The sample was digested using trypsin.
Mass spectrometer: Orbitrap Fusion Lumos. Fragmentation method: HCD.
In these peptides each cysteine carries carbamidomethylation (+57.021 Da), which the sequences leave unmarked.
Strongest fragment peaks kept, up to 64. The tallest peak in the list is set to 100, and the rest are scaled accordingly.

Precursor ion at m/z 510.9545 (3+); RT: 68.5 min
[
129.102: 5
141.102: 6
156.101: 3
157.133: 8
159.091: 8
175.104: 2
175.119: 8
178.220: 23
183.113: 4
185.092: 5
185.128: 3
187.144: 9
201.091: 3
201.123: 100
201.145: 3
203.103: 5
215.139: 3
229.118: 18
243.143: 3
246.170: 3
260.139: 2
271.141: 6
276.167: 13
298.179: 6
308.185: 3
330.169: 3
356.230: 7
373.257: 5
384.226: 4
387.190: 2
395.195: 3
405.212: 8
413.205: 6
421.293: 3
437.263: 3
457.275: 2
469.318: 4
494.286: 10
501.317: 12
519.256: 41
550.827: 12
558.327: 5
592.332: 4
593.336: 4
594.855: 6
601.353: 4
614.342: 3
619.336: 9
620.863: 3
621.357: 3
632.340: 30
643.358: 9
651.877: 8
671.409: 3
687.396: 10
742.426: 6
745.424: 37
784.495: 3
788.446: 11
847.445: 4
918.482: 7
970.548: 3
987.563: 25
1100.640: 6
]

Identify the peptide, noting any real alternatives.
DITTIK[+114.0429]LLNETR
Confidence in the match: confident, 99%

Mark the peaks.
* 201.123 = a2+
* 519.256 = y4+
* 745.424 = y6+
* 632.340 = y5+
* 987.563 = y7+
* 229.118 = b2+
* 276.167 = y2+
* 550.827 = y8++
* 494.286 = y7++
* 187.144 = int IT-CO
* 643.358 = y10-NH3++
* 175.119 = y1+
* 651.877 = y10++
* 405.212 = y3+
* 356.230 = int IK[+114.0429]
* 1100.640 = y8+
* 413.205 = b4-H2O+
* 203.103 = int TT
* 185.092 = int TT-H2O
* 558.327 = int TTIK[+114.0429]
* 469.318 = int IK[+114.0429]L
* 601.353 = y9++
* 970.548 = y7-NH3+
* 330.169 = b3+
* 215.139 = int IT